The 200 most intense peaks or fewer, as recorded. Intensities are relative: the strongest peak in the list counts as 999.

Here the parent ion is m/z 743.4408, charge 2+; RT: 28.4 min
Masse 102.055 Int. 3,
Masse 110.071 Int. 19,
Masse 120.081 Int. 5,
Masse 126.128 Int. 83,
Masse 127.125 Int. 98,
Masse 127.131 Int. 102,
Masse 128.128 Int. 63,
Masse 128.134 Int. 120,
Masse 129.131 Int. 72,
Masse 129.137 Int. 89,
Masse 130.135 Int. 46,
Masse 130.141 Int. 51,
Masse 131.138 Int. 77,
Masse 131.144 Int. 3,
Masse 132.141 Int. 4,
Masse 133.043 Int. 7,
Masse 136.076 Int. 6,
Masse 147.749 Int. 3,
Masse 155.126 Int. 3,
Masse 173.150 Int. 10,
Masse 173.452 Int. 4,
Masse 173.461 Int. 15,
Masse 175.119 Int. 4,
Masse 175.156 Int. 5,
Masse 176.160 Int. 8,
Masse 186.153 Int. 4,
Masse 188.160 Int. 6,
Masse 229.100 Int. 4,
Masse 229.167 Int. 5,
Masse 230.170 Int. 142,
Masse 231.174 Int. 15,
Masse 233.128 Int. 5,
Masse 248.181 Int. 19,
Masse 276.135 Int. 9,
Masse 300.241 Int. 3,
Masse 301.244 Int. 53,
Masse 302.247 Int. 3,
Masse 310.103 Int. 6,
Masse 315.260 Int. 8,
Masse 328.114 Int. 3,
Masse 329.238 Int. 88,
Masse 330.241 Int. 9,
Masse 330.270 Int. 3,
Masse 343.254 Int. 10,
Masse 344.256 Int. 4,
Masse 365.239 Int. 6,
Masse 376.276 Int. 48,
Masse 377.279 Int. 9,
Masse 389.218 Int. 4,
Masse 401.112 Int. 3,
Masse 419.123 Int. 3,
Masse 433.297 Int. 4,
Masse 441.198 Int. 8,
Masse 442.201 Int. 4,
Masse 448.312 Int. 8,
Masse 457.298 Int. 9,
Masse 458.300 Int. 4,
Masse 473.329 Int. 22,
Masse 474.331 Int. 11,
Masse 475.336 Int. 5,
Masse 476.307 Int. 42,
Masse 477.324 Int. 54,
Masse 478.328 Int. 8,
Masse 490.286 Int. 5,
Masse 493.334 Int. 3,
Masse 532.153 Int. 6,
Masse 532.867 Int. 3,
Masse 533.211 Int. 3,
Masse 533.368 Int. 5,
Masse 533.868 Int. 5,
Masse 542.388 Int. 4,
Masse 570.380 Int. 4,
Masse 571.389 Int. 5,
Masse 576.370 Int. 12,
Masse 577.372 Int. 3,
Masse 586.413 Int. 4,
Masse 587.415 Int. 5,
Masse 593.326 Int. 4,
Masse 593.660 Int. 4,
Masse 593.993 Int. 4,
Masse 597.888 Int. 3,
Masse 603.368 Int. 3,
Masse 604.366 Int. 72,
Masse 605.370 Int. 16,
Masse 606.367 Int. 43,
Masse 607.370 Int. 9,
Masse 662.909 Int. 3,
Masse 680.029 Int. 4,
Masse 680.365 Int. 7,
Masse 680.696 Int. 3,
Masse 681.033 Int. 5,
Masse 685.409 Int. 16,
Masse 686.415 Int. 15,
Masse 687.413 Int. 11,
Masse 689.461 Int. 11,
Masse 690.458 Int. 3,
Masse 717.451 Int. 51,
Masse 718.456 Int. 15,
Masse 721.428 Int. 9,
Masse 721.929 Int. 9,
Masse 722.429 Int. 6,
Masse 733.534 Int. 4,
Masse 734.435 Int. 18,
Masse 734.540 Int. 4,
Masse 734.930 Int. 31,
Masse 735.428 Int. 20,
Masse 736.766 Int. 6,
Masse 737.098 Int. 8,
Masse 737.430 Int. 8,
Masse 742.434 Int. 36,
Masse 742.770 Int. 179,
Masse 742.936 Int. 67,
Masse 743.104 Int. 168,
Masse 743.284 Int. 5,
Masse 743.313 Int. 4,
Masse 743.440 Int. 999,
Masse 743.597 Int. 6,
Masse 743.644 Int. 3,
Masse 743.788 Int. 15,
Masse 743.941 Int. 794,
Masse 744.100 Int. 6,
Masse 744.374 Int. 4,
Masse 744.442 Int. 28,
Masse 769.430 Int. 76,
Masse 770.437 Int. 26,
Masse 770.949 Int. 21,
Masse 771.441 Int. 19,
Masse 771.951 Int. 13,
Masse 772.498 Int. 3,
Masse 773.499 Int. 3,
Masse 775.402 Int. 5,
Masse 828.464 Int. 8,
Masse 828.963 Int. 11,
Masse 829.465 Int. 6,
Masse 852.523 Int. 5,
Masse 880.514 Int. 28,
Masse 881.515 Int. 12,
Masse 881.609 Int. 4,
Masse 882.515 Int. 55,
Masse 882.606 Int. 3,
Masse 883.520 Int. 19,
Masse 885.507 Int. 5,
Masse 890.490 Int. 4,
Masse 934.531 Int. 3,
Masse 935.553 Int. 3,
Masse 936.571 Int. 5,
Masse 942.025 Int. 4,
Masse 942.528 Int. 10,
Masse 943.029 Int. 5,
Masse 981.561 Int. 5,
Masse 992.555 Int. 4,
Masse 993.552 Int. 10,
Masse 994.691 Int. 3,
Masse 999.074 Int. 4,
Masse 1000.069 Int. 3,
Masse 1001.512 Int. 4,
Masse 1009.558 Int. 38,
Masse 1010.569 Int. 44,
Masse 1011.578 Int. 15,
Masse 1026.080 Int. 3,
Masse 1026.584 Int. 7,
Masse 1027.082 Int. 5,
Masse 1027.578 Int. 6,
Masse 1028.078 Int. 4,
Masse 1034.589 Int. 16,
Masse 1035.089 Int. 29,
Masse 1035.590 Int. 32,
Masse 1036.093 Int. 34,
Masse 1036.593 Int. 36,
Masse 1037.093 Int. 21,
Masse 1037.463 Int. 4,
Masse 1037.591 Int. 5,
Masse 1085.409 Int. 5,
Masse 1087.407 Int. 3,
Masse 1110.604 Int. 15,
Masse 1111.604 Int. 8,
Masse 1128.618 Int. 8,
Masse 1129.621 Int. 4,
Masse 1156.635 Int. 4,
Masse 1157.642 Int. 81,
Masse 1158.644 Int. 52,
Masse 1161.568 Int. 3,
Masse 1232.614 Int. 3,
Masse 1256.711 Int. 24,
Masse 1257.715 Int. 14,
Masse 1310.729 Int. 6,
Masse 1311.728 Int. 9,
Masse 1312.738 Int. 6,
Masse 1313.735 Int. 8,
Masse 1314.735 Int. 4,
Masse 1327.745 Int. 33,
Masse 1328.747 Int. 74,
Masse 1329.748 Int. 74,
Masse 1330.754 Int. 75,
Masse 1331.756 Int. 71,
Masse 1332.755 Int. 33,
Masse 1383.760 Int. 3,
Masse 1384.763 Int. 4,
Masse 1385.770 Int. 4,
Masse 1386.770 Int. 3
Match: [+229.1629]-VFQLYETK[+229.1629]
Certainty: secure, 99%
Next best: none
Formula: C65[13C]8H114N12[15N]2O18; Error: +1.7 ppm; Intensity explained: 55%; Species: Homo sapiens; Precursor neutral mass: 1484.867 Da
Peak labels: 743.440 -> prec²⁺ | 230.170 -> intact tag | 128.134 -> tag reporter | 127.131 -> tag reporter | 127.125 -> tag reporter | 129.137 -> tag reporter | 329.238 -> b_1 | 126.128 -> tag reporter | 1157.642 -> y_7 | 131.138 -> tag reporter | 769.430 -> y_4 | 604.366 -> b_3 | 129.131 -> tag reporter | 128.128 -> tag reporter | 882.515 -> y_5 | 477.324 -> y_2 | 301.244 -> a_1 | 1158.644 -> y_7 isotope | 130.141 -> tag reporter | 717.451 -> b_4 | 376.276 -> y_1 | 130.135 -> tag reporter | 1010.569 -> y_6 | 606.367 -> y_3 | 476.307 -> b_2 | 1009.558 -> b_6 | 734.930 -> prec-NH3²⁺ | 880.514 -> b_5 | 770.437 -> y_4 isotope | 735.428 -> prec-NH3²⁺ isotope | 883.520 -> y_5 isotope | 771.441 -> y_4 2nd isotope | 734.435 -> prec-H2O²⁺ | 605.370 -> b_3 isotope | 231.174 -> intact tag isotope | 718.456 -> b_4 isotope | 1011.578 -> y_6 isotope | 1110.604 -> b_7 | 881.515 -> b_5 isotope | 576.370 -> a_3 | 993.552 -> y_6-NH3 | 377.279 -> y_1 isotope | 276.135 -> int FQ | 330.241 -> b_1 isotope | 607.370 -> y_3 isotope | 1111.604 -> b_7 isotope | 478.328 -> y_2 isotope | 448.312 -> a_2 | 136.076 -> imm Y | 981.561 -> a_6 | 120.081 -> imm F | 852.523 -> a_5 | 389.218 -> int FQL | 992.555 -> y_6-H2O | 132.141 -> tag reporter isotope | 102.055 -> imm E | 131.144 -> tag reporter | 577.372 -> a_3 isotope | 302.247 -> a_1 isotope

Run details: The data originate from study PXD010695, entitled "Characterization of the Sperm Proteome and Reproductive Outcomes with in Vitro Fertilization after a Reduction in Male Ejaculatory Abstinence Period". Organism of origin: Homo sapiens. Recorded for this sample: material: sperm from semen; clinical group: normal. Cleavage enzyme: trypsin. Instrument = Orbitrap Fusion; fragmentation = HCD.